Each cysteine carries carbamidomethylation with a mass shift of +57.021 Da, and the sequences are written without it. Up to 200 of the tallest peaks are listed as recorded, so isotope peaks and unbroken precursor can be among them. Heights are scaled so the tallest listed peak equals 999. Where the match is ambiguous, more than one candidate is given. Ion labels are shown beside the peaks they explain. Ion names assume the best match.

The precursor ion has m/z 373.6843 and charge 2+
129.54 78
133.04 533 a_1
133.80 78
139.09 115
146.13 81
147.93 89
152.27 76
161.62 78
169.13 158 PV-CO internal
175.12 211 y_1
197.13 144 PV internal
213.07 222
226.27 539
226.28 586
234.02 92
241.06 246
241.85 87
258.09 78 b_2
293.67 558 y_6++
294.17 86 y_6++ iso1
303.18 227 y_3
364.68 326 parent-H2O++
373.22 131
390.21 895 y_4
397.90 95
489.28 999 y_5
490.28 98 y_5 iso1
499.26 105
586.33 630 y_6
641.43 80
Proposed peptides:
* CPVSGAR 0.99
Modified residues: only the fixed ones
Formula: C29H51N11O10S
Share of listed intensity explained: 64%
Bonds covered: 5 of 6
Organism: Chlamydomonas reinhardtii
Observed mass: 745.354 Da
Order not fixed by the main ion series: G5-A6

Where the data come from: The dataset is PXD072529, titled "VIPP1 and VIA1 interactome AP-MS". Species listed for the study: Synechocystis sp. PCC 6803 and Chlamydomonas reinhardtii. The sample: extract: co-immunoprecipitation eluate, in-gel trypsin digest. Protein digestion was performed with trypsin. Peptide fragmentation: HCD.